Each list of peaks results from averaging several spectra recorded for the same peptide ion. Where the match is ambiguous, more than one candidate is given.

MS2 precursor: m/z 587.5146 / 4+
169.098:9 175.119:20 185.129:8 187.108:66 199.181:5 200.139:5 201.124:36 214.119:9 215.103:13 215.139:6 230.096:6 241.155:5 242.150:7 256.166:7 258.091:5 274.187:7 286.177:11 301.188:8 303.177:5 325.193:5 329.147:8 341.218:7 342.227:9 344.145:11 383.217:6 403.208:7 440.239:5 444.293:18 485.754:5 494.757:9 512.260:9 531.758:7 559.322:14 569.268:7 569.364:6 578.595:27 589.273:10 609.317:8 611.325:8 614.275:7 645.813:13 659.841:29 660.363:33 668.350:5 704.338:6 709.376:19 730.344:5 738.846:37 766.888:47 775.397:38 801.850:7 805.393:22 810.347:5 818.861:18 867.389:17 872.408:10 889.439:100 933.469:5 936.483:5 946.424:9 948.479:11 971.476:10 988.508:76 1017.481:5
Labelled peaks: 175.119 y1; 187.108 a2; 215.103 b2; 344.145 internal DLD; 383.217 y3; 403.208 y6^2; 512.260 y4; 531.758 y8^2; 578.595 y14^3; 589.273 y9^2; 611.325 y5; 614.275 b6; 645.813 y10^2; 738.846 y12^2; 810.347 y13-NH3^2; 818.861 y13^2; 867.389 y14^2; 933.469 y7
Match: VDLDGNPC[Carbamidomethyl]GELDEQH[Carbamidomethyl]VEHAR - 65%; or VDLDGNPC[Carbamidomethyl]GELDEQHVEH[Carbamidomethyl]AR - 25%; or VDLDGNPC[Carbamidomethyl]GELDEQHVE[Carbamidomethyl]HAR - 5%
The peaks do not settle the modification site.
Protein match: RNA chaperone ProQ (proQ, P45577); Protein's organism: Escherichia coli

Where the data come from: In terms of species, the sample is from Escherichia coli. The method of fragmentation was HCD.